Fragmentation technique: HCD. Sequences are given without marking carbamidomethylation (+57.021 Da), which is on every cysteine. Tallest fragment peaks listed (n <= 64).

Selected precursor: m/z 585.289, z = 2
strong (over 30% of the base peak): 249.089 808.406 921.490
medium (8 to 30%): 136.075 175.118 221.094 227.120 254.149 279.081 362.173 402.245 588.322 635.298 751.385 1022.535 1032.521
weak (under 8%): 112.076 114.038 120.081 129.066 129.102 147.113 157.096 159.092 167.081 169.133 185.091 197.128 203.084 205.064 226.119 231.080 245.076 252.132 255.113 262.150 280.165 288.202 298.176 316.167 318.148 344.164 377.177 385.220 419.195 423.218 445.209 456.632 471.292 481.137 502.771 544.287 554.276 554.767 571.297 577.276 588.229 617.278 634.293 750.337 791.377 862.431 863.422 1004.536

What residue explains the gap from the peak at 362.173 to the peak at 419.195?
The difference is 57.022, which corresponds to glycine (G), residue mass 57.021.

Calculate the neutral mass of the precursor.
1168.563 Da, found by subtracting 1.00728 from the m/z and multiplying the difference by 2.

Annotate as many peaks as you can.
175.118: y_1 +R; 288.202: y_2 +I; 402.245: y_3 +N; 588.322: y_4 +W; 751.385: y_5 +Y; 808.406: y_6 +G; 921.490: y_7 +L; 1022.535: y_8 +T; 249.089: b_2 +M[Oxidation]T; 362.173: b_3 +L; 419.195: b_4 +G; 385.220: y_3-NH3; 571.297: y_4-NH3; 791.377: y_6-NH3; 1004.536: y_8-H2O; 502.771: y_8-H2O++; 185.091: b_2-CH4SO; 231.080: b_2-H2O; 298.176: b_3-CH4SO; 344.164: b_3-H2O; 221.094: a_2; 577.276: int(YWNI); 136.075: Y immonium; 159.092: W immonium

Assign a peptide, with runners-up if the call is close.
M[Oxidation]TLGYWNIR
Confidence: 99%